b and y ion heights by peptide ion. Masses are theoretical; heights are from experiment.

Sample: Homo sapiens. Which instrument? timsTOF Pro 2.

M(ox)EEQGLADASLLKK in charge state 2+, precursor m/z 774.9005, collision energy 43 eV
275.2078/100.0 "y2", 277.0853/44.0 "b2", 406.1279/88.1 "b3", 501.3759/27.5 "y4", 534.1865/47.7 "b4", 588.4079/49.5 "y5", 659.4450/58.7 "y6", 704.2920/50.4 "b6", 774.4720/45.9 "y7", 775.3291/50.4 "b7",
845.5091/78.0 "y8", 890.3560/8.3 "b8", 958.5931/50.4 "y9", 961.3931/26.6 "b9", 1015.6146/84.4 "y10", 1048.4252/44.9 "b10", 1143.6732/51.4 "y11", 1161.5093/8.3 "b11", 1272.7158/22.0 "y12", 1274.5933/21.1 "b12"

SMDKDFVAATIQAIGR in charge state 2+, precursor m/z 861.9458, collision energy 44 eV
544.3202/89.6 "y5", 577.2286/53.9 "b5", 657.4042/33.0 "y6", 724.2971/91.3 "b6", 823.3655/46.9 "b7", 829.4890/73.0 "y8", 900.5261/100.0 "y9", 999.5945/45.2 "y10", 1146.6630/58.3 "y11", 1261.6899/36.5 "y12"

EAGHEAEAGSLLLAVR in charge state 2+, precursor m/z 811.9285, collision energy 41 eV
395.1674/79.8 "b4", 524.2100/68.3 "b5", 595.2471/8.7 "b6", 828.5302/100.0 "y8", 899.5673/10.6 "y9", 1099.6470/43.3 "y11", 1165.5483/26.9 "b12"

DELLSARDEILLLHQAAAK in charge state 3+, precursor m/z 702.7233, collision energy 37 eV
245.0768/43.4 "b2", 289.1870/78.1 "y3", 313.1745/45.2 "y6^2", 358.1609/52.6 "b3", 360.2242/27.2 "y4", 369.7165/36.4 "y7^2", 426.2585/37.7 "y8^2", 471.2449/39.5 "b4", 482.8005/25.4 "y9^2", 488.2827/44.7 "y5",
515.2460/25.9 "b9^2", 539.3426/59.7 "y10^2", 558.2770/28.5 "b5", 571.7880/33.8 "b10^2", 625.3416/57.9 "y6", 628.3301/38.6 "b11^2", 684.8721/51.3 "b12^2", 738.4257/36.4 "y7", 739.4279/100.0 "y13^2", 774.9465/43.4 "y14^2",
785.4152/31.6 "b7", 809.9436/32.0 "b14^2", 818.4625/41.2 "y15^2", 851.5098/16.7 "y8", 873.9729/18.4 "b15^2", 875.0045/25.9 "y16^2", 900.4421/27.2 "b8", 909.4915/25.4 "b16^2", 931.5466/44.7 "y17^2", 945.0100/45.2 "b17^2",
964.5938/77.6 "y9", 980.5286/32.0 "b18^2", 1029.4847/34.2 "b9", 1142.5688/58.3 "b10", 1255.6528/25.9 "b11", 1368.7369/21.1 "b12", 1481.8210/25.4 "b13", 1618.8799/32.9 "b14"

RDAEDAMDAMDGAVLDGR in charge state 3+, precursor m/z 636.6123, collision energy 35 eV
232.1404/44.2 "y2", 343.1725/24.9 "b3", 347.1674/37.0 "y3", 395.1634/65.5 "b7^2", 452.6769/59.4 "b8^2", 460.2514/45.5 "y4", 472.2150/70.9 "b4", 559.3198/43.6 "y5", 587.2420/13.9 "b5", 630.3569/58.2 "y6",
639.7399/40.0 "b12^2", 658.2791/100.0 "b6", 687.3784/77.6 "y7", 789.3196/26.0 "b7", 802.4053/84.9 "y8", 818.8507/5.5 "y16^2", 904.3465/59.4 "b8", 933.4459/30.3 "y9", 975.3836/80.0 "b9", 1004.4830/24.9 "y10",
1106.4241/49.7 "b10", 1119.5099/35.2 "y11", 1221.4510/25.5 "b11", 1278.4725/31.5 "b12", 1349.5096/5.5 "b13"